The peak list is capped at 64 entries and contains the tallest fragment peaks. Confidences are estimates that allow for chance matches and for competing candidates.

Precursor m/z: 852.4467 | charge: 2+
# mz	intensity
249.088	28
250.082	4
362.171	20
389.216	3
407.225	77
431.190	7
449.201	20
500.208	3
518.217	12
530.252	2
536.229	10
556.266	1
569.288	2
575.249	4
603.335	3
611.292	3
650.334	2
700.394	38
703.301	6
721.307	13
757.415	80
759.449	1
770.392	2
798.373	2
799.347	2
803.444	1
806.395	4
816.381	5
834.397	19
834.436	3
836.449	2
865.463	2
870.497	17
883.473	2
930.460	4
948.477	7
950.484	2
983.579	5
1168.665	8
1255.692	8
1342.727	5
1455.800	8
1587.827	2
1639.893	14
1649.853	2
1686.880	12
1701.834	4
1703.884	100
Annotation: prec (1703.884); y7 (757.415); y3 (407.225); y6 (700.394); b2 (249.088); b4 (449.201); b3 (362.171); b8 (834.397); y8 (870.497); b7 (721.307); b5-H2O (518.217); b5 (536.229); y11 (1168.665); y14 (1455.800); y12 (1255.692); b4-H2O (431.190); b7-H2O (703.301); y9 (983.579); b8-H2O (816.381); y13 (1342.727); b6-H2O (575.249); a8 (806.395); b9-NH3 (930.460); y5 (603.335); y3-H2O (389.216); b8-CH4SO (770.392); b9-CH4SO (883.473)
Candidates, best first:
1. TM(ox)LSSGQLIGPPVPYK [99%]
Mods: oxidation on M2
Mass error: -10.3 ppm
Cleavages seen: 10 of 15
Observed mass: 1702.879 Da
Termini: one end was not made by the enzyme
Residues whose order the peaks leave open: T1-M2, G6-Q7, P12-V13, P14-K16

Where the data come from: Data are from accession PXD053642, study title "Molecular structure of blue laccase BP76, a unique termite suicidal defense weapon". The specimen is from Neocapritermes taracua. The sample: material: purified blue laccase BP76 protein; extract: LysC and trypsin digest. Digestion enzyme: trypsin. Instrument: timsTOF SCP.